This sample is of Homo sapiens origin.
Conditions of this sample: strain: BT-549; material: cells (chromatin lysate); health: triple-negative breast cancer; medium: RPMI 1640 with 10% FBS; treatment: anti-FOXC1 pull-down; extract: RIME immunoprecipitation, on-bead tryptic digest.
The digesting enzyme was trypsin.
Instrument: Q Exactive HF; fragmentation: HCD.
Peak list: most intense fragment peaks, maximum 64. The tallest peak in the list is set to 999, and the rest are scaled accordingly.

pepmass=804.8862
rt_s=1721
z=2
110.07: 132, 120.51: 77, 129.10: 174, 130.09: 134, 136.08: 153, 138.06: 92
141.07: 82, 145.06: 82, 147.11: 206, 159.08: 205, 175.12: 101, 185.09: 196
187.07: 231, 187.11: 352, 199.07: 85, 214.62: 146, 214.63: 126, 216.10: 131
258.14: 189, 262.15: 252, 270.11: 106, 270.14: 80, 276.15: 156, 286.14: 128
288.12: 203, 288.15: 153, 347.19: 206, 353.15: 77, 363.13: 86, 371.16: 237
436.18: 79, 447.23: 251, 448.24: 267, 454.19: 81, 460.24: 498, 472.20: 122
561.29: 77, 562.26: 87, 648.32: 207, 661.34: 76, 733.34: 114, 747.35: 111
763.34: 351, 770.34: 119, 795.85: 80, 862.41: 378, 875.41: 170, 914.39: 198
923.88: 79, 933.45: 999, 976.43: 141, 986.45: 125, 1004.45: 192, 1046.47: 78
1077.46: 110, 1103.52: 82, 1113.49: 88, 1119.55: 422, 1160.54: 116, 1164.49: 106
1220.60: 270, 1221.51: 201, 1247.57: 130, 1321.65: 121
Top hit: GETTTK(cm)AVDAETAEK [75%]
Precursor neutral mass: 1607.758 Da
Marked peaks:
147.11  y1
276.15  y2
347.19  y3
448.24  y4
648.32  y6
763.34  y7
862.41  y8
933.45  y9
1119.55  y10
1220.60  y11
1321.65  y12
187.07  b2
288.12  b3
747.35  b7
129.10  y1-H2O
130.09  y1-NH3
258.14  y2-H2O
270.11  b3-H2O
371.16  b4-H2O
472.20  b5-H2O
159.08  a2
270.14  internal-TK(cm)-H2O
286.14  internal-AVD
288.15  internal-TK(cm)
460.24  internal-TTK(cm)A